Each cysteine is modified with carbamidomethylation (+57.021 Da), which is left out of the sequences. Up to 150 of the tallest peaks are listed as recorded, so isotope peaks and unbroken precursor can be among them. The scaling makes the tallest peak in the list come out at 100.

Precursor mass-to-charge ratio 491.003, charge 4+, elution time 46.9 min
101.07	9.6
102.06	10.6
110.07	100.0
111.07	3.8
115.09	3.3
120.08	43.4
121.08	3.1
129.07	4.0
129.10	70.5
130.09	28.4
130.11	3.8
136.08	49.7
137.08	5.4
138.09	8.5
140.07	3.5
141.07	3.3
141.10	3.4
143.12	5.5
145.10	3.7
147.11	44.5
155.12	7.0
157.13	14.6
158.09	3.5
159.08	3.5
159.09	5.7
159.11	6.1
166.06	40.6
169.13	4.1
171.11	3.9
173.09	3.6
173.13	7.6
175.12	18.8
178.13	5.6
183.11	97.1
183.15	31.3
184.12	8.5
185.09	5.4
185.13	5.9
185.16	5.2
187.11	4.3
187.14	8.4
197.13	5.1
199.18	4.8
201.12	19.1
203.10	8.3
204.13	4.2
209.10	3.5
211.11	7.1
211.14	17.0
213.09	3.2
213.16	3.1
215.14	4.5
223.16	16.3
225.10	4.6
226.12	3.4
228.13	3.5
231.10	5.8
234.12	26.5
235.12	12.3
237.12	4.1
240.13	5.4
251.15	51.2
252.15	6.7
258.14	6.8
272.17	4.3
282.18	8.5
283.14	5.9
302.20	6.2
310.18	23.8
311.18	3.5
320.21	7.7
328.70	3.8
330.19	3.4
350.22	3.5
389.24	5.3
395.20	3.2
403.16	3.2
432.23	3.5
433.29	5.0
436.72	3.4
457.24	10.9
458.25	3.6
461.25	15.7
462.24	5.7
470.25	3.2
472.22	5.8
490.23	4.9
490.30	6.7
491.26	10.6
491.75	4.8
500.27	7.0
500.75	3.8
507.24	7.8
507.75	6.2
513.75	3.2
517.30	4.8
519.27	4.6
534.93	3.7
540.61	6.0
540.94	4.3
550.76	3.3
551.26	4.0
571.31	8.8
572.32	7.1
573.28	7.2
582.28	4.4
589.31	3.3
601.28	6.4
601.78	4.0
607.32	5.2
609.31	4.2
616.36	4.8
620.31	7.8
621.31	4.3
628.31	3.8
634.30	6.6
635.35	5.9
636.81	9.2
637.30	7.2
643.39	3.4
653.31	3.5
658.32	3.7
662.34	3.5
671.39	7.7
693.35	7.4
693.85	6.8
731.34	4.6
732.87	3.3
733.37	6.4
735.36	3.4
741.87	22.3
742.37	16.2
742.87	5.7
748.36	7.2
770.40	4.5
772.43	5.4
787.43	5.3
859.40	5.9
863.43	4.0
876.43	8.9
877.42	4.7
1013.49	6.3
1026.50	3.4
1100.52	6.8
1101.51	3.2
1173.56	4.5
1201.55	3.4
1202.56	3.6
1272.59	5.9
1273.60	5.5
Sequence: EVIHPLATSHQQYFYK
P(correct): 99%
Chemical formula: C92H133N23O25; Monoisotopic mass: 1959.9843 Da; Explained intensity: 59%; Backbone bonds with an ion: 13 of 15; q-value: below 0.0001; Observed mass: 1959.983 Da
Assignments:
101.07,immonium Q
102.06,a1
110.07,immonium H
111.07,immonium H iso1
120.08,immonium F
121.08,immonium F iso1
129.10,y1-18
130.09,y1-17
130.11,y1-18 iso1
136.08,immonium Y
137.08,immonium Y iso1
145.10,int AT-28
147.11,y1
157.13,int LA-28
173.09,int AT
183.15,int PL-28
185.13,int LA
185.16,int VI-28
201.12,a2
211.11,b2-18
211.14,int PL
213.16,int VI
223.16,int IH-28
225.10,int SH
235.12,int HP
240.13,b4^2
251.15,int IH
252.15,int IH iso1
282.18,int PLA
310.18,y2
311.18,y2 iso1
350.22,int VIH
457.24,y3
458.25,y3 iso1
461.25,b4-18
507.24,y7^2
507.75,y7^2 iso1
540.61,y13^3
540.94,y13^3 iso1
550.76,y8^2
551.26,y8^2 iso1
601.28,y9^2
601.78,y9^2 iso1
607.32,b11^2
620.31,y4
621.31,y4 iso1
636.81,y10^2
637.30,y10^2 iso1
662.34,b12-18^2
671.39,b6-18
693.35,y11^2
693.85,y11^2 iso1
731.34,y5-17
732.87,y12-18^2
733.37,y12-17^2
741.87,y12^2
742.37,y12^2 iso1
742.87,y12^2 iso2
748.36,y5
859.40,y6-17
876.43,y6
877.42,y6 iso1
1013.49,y7
1100.52,y8

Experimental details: The sample was taken from Homo sapiens. Experimental condition: strain: VCaP; material: prostate cancer cell line. Protein digestion was performed with trypsin. Instrument and fragmentation method: Q Exactive Plus, HCD.